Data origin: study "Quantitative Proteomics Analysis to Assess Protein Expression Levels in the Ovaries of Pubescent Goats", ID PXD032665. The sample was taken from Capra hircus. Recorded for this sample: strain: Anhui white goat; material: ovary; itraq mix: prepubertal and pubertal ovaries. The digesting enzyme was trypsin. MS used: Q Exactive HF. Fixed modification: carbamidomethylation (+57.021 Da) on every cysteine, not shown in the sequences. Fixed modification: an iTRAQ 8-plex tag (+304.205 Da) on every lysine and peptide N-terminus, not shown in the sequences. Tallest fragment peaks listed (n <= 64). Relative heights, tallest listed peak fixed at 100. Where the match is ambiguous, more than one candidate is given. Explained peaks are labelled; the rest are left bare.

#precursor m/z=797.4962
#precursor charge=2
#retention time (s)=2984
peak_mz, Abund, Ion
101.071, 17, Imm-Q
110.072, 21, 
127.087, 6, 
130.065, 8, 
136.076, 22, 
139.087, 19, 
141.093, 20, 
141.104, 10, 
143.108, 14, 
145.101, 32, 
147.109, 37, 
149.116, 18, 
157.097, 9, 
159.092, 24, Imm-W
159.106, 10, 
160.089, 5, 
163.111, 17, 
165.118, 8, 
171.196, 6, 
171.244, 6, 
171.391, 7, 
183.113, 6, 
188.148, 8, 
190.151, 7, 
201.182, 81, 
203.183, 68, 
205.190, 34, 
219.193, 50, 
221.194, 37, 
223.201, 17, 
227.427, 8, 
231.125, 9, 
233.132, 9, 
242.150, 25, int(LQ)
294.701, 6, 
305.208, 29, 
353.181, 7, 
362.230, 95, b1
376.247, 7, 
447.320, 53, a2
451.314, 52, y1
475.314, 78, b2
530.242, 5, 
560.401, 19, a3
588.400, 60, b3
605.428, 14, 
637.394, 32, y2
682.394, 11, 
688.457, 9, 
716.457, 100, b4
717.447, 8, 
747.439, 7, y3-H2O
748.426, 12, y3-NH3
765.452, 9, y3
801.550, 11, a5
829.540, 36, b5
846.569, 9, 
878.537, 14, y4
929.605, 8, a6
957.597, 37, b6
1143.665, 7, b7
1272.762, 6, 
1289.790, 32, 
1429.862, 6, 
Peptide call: GLLQLQWK
Reliability: 0.99
Modifications: only the fixed ones | Molecular formula: C61[13C]14H124N18[15N]2O17 | Calculated monoisotopic mass: 1592.9864 Da | Error: -5.3 ppm | Organism: Capra hircus | Precursor neutral mass: 1592.978 Da | Stretches of unproven order: none